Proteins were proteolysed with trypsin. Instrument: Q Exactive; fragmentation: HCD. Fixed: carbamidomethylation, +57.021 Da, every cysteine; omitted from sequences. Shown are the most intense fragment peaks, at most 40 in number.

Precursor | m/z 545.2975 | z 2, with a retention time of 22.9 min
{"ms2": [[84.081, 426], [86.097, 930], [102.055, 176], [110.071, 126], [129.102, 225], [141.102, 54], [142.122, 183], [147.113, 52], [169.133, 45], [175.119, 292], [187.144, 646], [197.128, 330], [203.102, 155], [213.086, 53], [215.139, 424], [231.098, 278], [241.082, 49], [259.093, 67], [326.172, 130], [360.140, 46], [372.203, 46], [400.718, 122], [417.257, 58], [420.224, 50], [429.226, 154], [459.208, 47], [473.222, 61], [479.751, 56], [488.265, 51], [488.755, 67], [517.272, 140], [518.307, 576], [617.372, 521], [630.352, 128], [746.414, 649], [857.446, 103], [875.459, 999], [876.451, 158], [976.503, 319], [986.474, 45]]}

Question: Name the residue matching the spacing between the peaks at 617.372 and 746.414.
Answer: The distance between the peaks is 129.042, which fits the residue mass of glutamate (E), 129.043.

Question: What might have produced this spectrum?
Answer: LTEEVTK[+114.0429]R
Conf.: 99%

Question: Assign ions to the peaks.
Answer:
86.097  immonium L/I
102.055  immonium E
175.119  y1
187.144  a2
197.128  b2-H2O
203.102  int TE-CO
213.086  int TE-H2O
215.139  b2
231.098  int TE
241.082  int EE-H2O
259.093  int EE
326.172  b3-H2O
360.140  int TEE
417.257  y2
429.226  y6-H2O 2+
459.208  int TEEV
473.222  b4
479.751  y7-H2O 2+
488.755  y7 2+
518.307  y3
617.372  y4
746.414  y5
857.446  y6-H2O
875.459  y6
976.503  y7